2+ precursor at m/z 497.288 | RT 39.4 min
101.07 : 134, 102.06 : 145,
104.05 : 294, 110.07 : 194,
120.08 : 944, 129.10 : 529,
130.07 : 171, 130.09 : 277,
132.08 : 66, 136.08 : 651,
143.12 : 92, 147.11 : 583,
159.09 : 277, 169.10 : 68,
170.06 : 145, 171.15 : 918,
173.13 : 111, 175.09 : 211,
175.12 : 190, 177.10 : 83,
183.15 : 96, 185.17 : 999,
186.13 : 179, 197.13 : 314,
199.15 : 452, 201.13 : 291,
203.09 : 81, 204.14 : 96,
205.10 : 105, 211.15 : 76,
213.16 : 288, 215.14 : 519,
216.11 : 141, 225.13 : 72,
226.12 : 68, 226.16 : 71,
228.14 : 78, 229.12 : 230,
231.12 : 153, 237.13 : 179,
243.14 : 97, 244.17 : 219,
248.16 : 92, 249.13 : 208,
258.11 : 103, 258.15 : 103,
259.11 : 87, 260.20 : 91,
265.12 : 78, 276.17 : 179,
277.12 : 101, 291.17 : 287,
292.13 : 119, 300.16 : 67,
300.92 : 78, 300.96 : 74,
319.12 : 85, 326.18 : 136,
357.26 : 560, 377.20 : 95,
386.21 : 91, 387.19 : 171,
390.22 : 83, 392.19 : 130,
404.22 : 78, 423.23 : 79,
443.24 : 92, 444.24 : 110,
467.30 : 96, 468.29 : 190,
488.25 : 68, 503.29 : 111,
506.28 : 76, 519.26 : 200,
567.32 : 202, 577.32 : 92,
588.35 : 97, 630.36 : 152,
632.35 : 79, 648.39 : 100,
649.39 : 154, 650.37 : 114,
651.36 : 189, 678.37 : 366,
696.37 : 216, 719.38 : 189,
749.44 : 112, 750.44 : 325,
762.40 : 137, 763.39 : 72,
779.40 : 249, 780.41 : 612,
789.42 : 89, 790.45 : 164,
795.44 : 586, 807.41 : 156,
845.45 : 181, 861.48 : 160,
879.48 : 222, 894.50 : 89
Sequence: VVVEYISGK
Conf.: 90%
Elemental formula: C46H76N10O14; Bond coverage: 7 of 8; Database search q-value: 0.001; Measured neutral mass: 992.561 Da; Order not shown by the fragments: Y5-I6
Peak assignments:
imm E: 102.06
y1-H2O: 129.10
y1-NH3: 130.09
imm Y: 136.08
y1: 147.11
a2: 171.15
y2-H2O: 186.13
b2: 199.15
y2: 204.14
int ISG: 258.15
y3: 291.17
int VEY: 392.19
y5: 567.32
y6: 696.37
b7: 790.45
y7: 795.44
y8: 894.50
Another precursor seems to contribute: EFSLENTR, charge 2, m/z 498.25; its peaks: y1 175.12, y2 276.17, b2 277.12, y3 390.22, y4 519.26, y5 632.35, y6 719.38

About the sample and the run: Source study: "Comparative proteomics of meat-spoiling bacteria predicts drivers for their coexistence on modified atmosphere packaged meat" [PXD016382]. The sample: material: bacterial cells; medium: meat simulation medium; time: exponential growth phase. The digest was prepared with trypsin. Data were collected with HCD fragmentation on Q Exactive HF-X.